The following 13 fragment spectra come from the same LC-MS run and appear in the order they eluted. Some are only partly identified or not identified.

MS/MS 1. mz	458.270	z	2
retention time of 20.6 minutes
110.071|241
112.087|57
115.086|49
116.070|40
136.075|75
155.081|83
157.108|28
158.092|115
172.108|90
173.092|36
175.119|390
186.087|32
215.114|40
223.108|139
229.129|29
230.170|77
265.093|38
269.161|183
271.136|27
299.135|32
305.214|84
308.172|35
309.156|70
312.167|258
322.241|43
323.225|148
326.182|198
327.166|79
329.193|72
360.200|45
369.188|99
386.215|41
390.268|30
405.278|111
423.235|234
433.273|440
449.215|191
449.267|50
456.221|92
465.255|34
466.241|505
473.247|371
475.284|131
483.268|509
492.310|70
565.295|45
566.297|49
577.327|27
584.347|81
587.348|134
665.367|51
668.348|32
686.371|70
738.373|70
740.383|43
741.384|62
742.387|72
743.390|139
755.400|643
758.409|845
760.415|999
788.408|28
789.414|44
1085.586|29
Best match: [TMTpro]-AGPGPGR
P(correct): 0.65
Alternative assignments: [TMTpro]-APGGPGR - 0.05
Fragment matches under the best match:
imm(R-17) 112.087
y(1)-18 157.108
y(1)-17 158.092
y(1) 175.119
y(2)-17 215.114
intact tag 305.214
internal GPGP 309.156
y(3)-17 312.167
y(3) 329.193
y(4)-17 369.188
y(4) 386.215
a(2) 405.278
b(2) 433.273
parent-18^2 449.267
y(5)-17 466.241
y(5) 483.268
b(4) 587.348

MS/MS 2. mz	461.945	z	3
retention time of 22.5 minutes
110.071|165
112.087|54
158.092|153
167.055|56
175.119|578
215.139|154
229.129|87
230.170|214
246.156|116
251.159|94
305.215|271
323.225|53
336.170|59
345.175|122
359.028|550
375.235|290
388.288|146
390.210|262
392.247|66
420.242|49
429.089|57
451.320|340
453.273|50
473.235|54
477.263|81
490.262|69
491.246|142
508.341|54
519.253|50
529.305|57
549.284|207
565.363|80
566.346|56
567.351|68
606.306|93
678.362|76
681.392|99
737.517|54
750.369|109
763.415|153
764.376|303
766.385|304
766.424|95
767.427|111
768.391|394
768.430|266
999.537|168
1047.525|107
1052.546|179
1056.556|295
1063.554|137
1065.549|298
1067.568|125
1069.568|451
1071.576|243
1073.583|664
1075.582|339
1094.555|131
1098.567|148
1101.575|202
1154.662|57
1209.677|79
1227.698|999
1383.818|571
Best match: [TMTpro]-K[TMTpro]QEGSAR
P(correct): 0.90
Fragment matches:
imm(R-17) 112.087
y(1)-17 158.092
y(1) 175.119
y(2)-17 229.129
y(2) 246.156
intact tag 305.215
y(4) 390.210
y(5) 519.253
b(1) 737.517
parent 1383.818

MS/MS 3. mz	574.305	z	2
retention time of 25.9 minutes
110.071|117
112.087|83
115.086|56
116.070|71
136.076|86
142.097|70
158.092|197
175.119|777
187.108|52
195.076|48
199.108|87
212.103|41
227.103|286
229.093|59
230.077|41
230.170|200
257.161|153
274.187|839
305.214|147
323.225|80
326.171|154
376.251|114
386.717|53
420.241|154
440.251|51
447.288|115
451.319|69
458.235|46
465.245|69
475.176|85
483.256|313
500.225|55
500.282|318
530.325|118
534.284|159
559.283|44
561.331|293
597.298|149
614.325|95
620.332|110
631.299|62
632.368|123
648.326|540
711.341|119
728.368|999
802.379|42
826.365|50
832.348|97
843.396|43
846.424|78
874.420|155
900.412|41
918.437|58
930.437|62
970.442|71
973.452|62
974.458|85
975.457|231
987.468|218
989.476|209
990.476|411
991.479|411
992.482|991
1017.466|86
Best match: [TMTpro]-DNNPEVR
P(correct): 0.99
Fragment matches:
imm(R-17) 112.087
y(1)-17 158.092
y(1) 175.119
internal PE-28 199.108
internal NP 212.103
internal PE 227.103
internal NN 229.093
y(2)-17 257.161
y(2) 274.187
intact tag 305.214
internal PEV 326.171
b(1) 420.241
y(4)-17 483.256
y(4) 500.282
b(2) 534.284
y(5)-17 597.298
y(5) 614.325
a(3) 620.332
b(3)-17 631.299
b(3) 648.326
y(6)-17 711.341
y(6) 728.368
a(5) 846.424
b(5) 874.420

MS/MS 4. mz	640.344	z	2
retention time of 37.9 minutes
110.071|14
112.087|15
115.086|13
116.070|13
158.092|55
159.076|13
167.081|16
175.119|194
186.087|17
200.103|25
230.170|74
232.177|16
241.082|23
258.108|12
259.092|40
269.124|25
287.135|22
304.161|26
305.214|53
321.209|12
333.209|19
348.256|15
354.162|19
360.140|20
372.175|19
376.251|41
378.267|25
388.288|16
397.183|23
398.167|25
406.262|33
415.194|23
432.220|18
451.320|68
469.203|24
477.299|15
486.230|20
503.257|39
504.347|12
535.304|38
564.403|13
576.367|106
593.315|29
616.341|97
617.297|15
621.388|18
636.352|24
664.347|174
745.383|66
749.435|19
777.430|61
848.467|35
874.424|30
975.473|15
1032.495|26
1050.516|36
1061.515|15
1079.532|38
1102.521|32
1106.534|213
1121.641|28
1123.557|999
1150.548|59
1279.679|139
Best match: [TMTpro]-TEEIAQER
P(correct): 0.99
Fragment matches:
imm(R-17) 112.087
y(1)-17 158.092
y(1) 175.119
y(2)-17 287.135
y(2) 304.161
intact tag 305.214
internal EEI 372.175
a(1) 378.267
b(1) 406.262
y(3)-17 415.194
y(3) 432.220
y(4)-17 486.230
y(4) 503.257
b(2) 535.304
y(5) 616.341
a(3) 636.352
b(3) 664.347
y(6) 745.383
a(4) 749.435
b(4) 777.430
b(5) 848.467
y(7) 874.424
parent 1279.679

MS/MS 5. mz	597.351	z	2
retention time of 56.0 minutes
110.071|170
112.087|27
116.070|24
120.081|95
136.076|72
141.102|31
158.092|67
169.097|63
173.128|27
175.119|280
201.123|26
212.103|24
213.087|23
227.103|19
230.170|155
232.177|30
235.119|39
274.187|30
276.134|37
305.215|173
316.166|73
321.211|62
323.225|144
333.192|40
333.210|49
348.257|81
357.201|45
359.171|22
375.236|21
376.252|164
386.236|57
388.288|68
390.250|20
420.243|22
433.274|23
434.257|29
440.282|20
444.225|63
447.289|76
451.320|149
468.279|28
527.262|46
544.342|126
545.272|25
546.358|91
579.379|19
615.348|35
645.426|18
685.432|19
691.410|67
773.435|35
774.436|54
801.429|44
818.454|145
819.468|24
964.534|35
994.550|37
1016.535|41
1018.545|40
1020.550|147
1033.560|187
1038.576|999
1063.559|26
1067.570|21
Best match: [TMTpro]-APAFQTVR
P(correct): 0.98
Fragment matches:
imm(R-17) 112.087
imm(F) 120.081
y(1)-17 158.092
y(1) 175.119
y(2) 274.187
intact tag 305.215
internal PAF 316.166
a(1) 348.257
y(3) 375.236
b(1) 376.252
internal PAFQ 444.225
b(3) 544.342
internal PAFQT 545.272
b(4) 691.410
y(7)-17 801.429
y(7) 818.454
b(5) 819.468

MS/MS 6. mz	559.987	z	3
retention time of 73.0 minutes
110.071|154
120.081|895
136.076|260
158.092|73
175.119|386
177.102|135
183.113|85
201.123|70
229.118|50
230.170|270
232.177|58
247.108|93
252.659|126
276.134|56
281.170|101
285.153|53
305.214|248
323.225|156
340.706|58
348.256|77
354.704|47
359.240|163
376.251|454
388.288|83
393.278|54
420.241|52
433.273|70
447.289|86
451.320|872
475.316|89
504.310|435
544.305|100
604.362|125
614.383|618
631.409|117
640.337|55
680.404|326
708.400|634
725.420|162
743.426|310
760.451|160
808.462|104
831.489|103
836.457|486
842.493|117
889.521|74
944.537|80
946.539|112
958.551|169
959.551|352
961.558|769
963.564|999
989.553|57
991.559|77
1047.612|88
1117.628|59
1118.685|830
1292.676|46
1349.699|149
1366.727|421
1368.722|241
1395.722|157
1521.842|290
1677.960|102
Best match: [TMTpro]-AQGFQVEYK[TMTpro]
P(correct): 0.99
Fragment matches:
imm(F) 120.081
imm(Y) 136.076
intact tag 305.214
a(1) 348.256
b(1) 376.251
y(1) 451.320
b(2) 504.310
b(3)-17 544.305
y(2) 614.383
a(4) 680.404
b(4) 708.400
y(3)-18 725.420
y(3) 743.426
a(5) 808.462
b(5) 836.457
y(4) 842.493
y(6) 1117.628

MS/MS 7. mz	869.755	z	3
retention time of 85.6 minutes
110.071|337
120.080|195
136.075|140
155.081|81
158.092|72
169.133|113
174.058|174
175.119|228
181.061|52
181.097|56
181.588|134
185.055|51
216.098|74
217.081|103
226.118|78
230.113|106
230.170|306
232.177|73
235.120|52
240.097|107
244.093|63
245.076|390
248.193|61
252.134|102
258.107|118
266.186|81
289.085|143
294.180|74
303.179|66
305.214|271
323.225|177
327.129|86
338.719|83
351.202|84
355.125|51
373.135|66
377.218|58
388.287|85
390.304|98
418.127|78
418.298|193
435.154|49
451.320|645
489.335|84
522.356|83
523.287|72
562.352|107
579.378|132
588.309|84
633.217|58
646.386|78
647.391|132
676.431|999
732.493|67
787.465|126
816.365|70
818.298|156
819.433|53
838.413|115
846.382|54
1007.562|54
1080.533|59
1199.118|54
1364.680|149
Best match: [Acetyl]-MDEQSQGMQGPPVTQFQPQK[TMTpro]
P(correct): 0.90
Fragment matches:
imm(F) 120.080
b(1) 174.058
internal GPP 252.134
b(2) 289.085
internal PPV 294.180
intact tag 305.214
y(3)^2 338.719
internal GPPV 351.202
internal DEQ-18 355.125
internal DEQ 373.135
b(3) 418.127
y(1) 451.320
internal PPVTQ 523.287
y(2)-17 562.352
y(2) 579.378
b(5) 633.217
y(3) 676.431
y(4)-17 787.465
b(7) 818.298

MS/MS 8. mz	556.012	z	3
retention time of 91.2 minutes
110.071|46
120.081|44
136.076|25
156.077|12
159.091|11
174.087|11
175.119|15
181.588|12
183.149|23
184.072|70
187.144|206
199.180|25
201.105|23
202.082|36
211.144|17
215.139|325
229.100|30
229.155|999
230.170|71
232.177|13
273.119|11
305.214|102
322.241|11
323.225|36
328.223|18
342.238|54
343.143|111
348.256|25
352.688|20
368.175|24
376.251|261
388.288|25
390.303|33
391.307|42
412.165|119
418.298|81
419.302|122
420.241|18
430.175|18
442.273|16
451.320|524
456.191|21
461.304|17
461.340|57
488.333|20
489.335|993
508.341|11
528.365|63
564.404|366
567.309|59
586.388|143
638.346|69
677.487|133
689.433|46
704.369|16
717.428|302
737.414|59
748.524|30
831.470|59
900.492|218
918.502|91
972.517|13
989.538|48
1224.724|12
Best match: [TMTpro]-AIPMNSALIK[TMTpro]
P(correct): 0.99
Fragment matches:
internal NS-28 174.087
internal IP-28 183.149
internal NS-18 184.072
internal PM-28 201.105
internal NS 202.082
internal IP 211.144
internal PM 229.100
internal NSA 273.119
intact tag 305.214
internal PMN 343.143
a(1) 348.256
b(1) 376.251
internal PMNS 430.175
y(1) 451.320
a(2) 461.340
b(2) 489.335
y(2) 564.404
b(3) 586.388
y(3) 677.487
a(4) 689.433
b(4) 717.428
y(4) 748.524
b(5) 831.470
b(6)-18 900.492
b(6) 918.502
b(7)-17 972.517
b(7) 989.538

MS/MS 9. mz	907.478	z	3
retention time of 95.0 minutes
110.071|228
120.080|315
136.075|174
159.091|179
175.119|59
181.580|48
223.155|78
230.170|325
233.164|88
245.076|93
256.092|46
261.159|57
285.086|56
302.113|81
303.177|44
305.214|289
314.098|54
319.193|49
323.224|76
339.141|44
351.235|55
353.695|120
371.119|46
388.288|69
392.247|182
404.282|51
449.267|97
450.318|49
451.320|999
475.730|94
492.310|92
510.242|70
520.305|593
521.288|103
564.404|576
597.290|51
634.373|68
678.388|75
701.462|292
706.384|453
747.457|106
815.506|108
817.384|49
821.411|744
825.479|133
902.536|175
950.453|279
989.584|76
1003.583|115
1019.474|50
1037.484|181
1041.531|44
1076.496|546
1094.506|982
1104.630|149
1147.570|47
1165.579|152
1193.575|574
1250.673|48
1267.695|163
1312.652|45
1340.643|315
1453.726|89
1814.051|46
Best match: [TMTpro]-SGAWDESGVFIYTTSNHIK[TMTpro]
P(correct): 0.99
Fragment matches:
imm(H) 110.071
imm(F) 120.080
imm(Y) 136.075
imm(W) 159.091
internal FI-28 233.164
internal DE 245.076
internal FI 261.159
internal WD 302.113
intact tag 305.214
internal SNH 339.141
y(3)^2 351.235
b(1) 392.247
b(2) 449.267
y(1) 451.320
a(3) 492.310
b(3) 520.305
y(2) 564.404
a(4) 678.388
y(3) 701.462
b(4) 706.384
y(4) 815.506
b(5) 821.411
y(5) 902.536
b(6) 950.453
y(6) 1003.583
b(7)-18 1019.474
b(7) 1037.484
b(8)-18 1076.496
b(8) 1094.506
y(7) 1104.630
a(9) 1165.579
b(9) 1193.575
y(8)-17 1250.673
y(8) 1267.695
a(10) 1312.652
b(10) 1340.643
b(11) 1453.726
Probable co-eluting peptide: [TMTpro]-TDLLLEPYNK[TMTpro] (2+), giving b(2) 521.288, b(3) 634.373, b(4) 747.457, y(4) 825.479, b(6) 989.584

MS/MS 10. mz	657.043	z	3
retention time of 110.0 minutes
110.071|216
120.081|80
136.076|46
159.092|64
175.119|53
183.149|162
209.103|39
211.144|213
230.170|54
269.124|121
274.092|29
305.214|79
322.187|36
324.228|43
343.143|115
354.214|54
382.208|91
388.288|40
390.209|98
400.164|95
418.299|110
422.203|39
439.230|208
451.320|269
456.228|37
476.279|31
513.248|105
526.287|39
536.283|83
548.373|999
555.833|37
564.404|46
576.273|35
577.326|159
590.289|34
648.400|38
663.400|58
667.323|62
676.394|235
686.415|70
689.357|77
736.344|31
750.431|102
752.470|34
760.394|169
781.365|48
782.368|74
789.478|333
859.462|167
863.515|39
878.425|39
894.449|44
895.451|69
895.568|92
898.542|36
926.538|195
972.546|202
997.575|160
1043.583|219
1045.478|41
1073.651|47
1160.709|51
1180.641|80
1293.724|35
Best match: [TMTpro]-GNTVLHALVAIADNTR
P(correct): 0.99
Fragment matches:
imm(H) 110.071
y(1) 175.119
intact tag 305.214
internal LHA 322.187
y(3) 390.209
b(2) 476.279
b(8)^2 555.833
y(5) 576.273
b(3) 577.326
a(4) 648.400
b(4) 676.394
y(6) 689.357
y(7) 760.394
b(5) 789.478
y(8) 859.462
a(6) 898.542
b(6) 926.538
y(9) 972.546
b(7) 997.575
y(10) 1043.583
y(11) 1180.641
y(12) 1293.724

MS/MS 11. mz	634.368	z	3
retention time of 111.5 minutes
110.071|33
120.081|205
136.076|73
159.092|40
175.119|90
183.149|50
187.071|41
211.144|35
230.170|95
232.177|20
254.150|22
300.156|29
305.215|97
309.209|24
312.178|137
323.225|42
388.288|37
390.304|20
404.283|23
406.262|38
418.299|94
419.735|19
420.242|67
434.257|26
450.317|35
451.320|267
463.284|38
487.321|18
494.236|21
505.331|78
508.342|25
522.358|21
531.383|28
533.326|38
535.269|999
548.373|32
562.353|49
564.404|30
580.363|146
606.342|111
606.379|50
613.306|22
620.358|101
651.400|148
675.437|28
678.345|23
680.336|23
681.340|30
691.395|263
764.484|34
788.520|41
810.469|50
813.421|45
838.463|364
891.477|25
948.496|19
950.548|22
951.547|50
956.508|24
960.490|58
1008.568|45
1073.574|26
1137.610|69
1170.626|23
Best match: [TMTpro]-LSDAFLGELAEK[TMTpro]
P(correct): 0.99
Fragment matches:
imm(F) 120.081
internal DA 187.071
internal LGE 300.156
intact tag 305.215
a(1) 390.304
b(1) 418.299
y(1) 451.320
b(2)-18 487.321
b(2) 505.331
y(2)-18 562.353
y(2) 580.363
b(3) 620.358
y(3) 651.400
b(4) 691.395
y(4) 764.484
a(5) 810.469
b(5) 838.463
y(6) 950.548
b(6) 951.547
b(7) 1008.568
b(8) 1137.610

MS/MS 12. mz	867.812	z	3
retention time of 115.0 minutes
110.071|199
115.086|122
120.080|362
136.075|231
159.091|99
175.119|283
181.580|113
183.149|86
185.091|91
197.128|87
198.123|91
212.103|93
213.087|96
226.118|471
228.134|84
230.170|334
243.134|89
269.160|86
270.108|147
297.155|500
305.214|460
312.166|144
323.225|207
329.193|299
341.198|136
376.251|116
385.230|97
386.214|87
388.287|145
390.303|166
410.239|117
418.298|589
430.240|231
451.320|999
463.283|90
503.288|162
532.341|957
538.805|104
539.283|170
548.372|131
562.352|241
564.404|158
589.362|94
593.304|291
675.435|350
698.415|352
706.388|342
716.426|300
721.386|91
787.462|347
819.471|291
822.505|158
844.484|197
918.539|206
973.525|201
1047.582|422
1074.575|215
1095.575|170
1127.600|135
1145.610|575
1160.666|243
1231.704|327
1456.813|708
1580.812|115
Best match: [TMTpro]-INPSAGETAPQAIEVLLYTPGR
P(correct): 0.99
Fragment matches:
imm(Y) 136.075
y(1) 175.119
internal PS 185.091
internal PQ-28 198.123
internal NP 212.103
internal PQ 226.118
internal IE 243.134
y(5)^2 297.155
intact tag 305.214
y(3)-17 312.166
y(3) 329.193
a(1) 390.303
y(7)^2 410.239
b(1) 418.298
y(4) 430.240
b(2) 532.341
internal PQAIE 539.283
y(5) 593.304
b(4)-18 698.415
y(6) 706.388
b(4) 716.426
b(5) 787.462
y(7) 819.471
b(6) 844.484
y(8) 918.539
b(7) 973.525
y(9) 1047.582
b(8) 1074.575
b(9)-18 1127.600
b(9) 1145.610
y(10) 1160.666
y(11) 1231.704
y(13) 1456.813

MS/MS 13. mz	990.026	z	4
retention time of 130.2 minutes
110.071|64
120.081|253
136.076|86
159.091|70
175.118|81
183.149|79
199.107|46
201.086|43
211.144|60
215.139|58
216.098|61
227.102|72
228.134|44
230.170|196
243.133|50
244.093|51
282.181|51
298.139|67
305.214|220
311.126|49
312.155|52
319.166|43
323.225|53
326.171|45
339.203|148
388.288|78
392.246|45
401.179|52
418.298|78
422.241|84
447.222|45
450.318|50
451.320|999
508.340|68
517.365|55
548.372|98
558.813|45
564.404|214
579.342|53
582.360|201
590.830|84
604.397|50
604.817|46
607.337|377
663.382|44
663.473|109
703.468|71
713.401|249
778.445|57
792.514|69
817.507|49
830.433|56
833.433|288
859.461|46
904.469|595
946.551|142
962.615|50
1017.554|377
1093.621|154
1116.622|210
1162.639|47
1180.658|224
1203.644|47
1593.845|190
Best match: [TMTpro]-SSQPEALVSLTNNAVAFAPLQTLTDEEIMMK[TMTpro]
P(correct): 0.90
Fragment matches:
imm(F) 120.081
internal PL-28 183.149
internal PE-28 199.107
internal EA 201.086
internal PL 211.144
internal LT 215.139
internal SQ 216.098
internal PE 227.102
internal EI 243.133
internal APL 282.181
internal PEA 298.139
intact tag 305.214
internal PLQ 339.203
b(1) 392.246
internal TNNA 401.179
y(1) 451.320
a(3) 579.342
y(2) 582.360
b(3) 607.337
y(3) 713.401
b(5) 833.433
b(6) 904.469
b(7) 1017.554
b(8) 1116.622
b(9) 1203.644

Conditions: The sample was sourced from Mus musculus. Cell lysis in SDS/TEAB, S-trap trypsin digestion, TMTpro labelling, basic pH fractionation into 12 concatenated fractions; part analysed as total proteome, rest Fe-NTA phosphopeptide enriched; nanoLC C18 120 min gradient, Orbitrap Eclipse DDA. Sample details: material: chondrocytes; extract: total protein (unenriched); fraction: 07. Digested with trypsin.